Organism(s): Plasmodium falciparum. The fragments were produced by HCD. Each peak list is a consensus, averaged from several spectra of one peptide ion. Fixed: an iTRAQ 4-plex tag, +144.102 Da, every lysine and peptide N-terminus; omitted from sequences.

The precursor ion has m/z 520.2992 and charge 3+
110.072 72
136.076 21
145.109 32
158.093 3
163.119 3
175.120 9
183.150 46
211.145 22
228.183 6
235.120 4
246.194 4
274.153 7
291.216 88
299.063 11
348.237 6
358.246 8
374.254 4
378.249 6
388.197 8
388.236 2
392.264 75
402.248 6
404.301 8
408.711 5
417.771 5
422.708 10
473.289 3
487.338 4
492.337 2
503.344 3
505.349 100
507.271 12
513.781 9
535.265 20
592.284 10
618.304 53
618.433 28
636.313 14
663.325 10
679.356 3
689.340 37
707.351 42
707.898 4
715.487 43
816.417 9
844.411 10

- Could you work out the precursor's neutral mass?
  With 1.00728 as the proton mass, (m/z − 1.00728) × 3 = 1557.876 Da.

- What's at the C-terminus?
  K (lysine).

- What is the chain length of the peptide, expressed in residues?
  It contains 11 residues.

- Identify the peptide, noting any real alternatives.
  ENFTAHPIITK - secure

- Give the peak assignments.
  110.072	imm H
145.109	intact tag
183.150	PI-CO internal
211.145	PI internal
235.120	HP internal
274.153	b1
291.216	y1
358.246	y5(2+)
374.254	y2-H2O
388.197	b2
392.264	y2
417.771	y6-H2O(2+)
422.708	b6(2+)
487.338	y3-H2O
505.349	y3
507.271	a3
535.265	b3
618.304	b4-H2O
618.433	y4
636.313	b4
679.356	a5
689.340	b5-H2O
707.351	b5
715.487	y5
816.417	a6
844.411	b6